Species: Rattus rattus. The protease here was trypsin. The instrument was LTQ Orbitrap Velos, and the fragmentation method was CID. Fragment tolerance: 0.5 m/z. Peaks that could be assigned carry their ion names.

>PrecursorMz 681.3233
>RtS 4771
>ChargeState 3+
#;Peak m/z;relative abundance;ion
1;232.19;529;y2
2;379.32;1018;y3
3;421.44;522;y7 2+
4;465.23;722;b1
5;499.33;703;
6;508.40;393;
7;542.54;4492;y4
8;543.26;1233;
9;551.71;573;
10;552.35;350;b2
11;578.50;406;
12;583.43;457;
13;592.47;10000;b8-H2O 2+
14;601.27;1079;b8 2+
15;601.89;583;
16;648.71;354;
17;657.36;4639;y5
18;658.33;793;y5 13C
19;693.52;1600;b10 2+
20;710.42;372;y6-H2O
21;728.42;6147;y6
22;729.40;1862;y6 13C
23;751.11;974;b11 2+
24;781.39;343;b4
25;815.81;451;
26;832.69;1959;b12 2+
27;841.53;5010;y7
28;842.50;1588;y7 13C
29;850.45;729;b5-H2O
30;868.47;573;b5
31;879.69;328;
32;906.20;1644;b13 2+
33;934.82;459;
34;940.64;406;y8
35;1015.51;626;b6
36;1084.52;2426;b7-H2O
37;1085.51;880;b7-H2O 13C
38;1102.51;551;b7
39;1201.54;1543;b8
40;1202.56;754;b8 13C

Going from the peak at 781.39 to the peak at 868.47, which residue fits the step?
Gap 87.08: serine (S), residue mass 87.03.

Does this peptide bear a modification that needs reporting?
Yes. Modification(s): an iTRAQ 8-plex tag on the N-terminus and carbamidomethylation on C1.

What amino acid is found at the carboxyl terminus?
It is arginine (R).

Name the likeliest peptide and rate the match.
1. (itraq8)-C(cam)SNDSFSVIADYFGR	99%

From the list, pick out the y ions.
y2, y3, y4, y5, y6, y7 and y8.

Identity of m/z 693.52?
m/z 693.52 corresponds to b10 2+, i.e. the first 10 residues (CSNDSFSVIA), charge 2+.